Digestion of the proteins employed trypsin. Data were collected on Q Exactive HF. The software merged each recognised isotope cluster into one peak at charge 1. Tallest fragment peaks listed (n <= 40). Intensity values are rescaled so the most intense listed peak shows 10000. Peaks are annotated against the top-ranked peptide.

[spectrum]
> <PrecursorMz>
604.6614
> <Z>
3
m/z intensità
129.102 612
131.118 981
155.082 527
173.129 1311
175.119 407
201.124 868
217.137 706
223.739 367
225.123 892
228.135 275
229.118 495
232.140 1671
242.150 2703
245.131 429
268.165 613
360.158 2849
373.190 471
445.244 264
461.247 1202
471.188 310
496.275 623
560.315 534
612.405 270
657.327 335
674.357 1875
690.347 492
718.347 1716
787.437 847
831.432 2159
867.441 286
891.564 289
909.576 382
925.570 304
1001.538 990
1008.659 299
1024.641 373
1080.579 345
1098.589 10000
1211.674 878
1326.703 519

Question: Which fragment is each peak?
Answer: 175.119 is y1, 232.140 is y2, 718.347 is y7, 831.432 is y8, 1001.538 is y10, 1098.589 is y11, 1211.674 is y12, 1326.703 is y13, 242.150 is b2, 373.190 is b3, 1080.579 is y11-H2O, 225.123 is b2-NH3, 155.082 is internal-PG, 201.124 is internal-LD-CO, 217.137 is internal-ML-CO, 229.118 is internal-LD, 245.131 is internal-ML, 268.165 is internal-LPG, 360.158 is internal-MLD, 496.275 is internal-PGIID

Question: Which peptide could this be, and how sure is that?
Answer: IQMLDLPGIIDGAKDGR
Match confidence: secure
Runners-up: none close

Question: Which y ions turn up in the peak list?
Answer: y1, y2, y7, y8, y10, y11, y12 and y13.

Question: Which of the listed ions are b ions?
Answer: b2 and b3.

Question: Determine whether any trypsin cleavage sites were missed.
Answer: Count: 1. Location: after K14.

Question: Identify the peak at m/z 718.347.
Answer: The ion y7 accounts for m/z 718.347: the last 7 residues (DGAKDGR), charge 1+.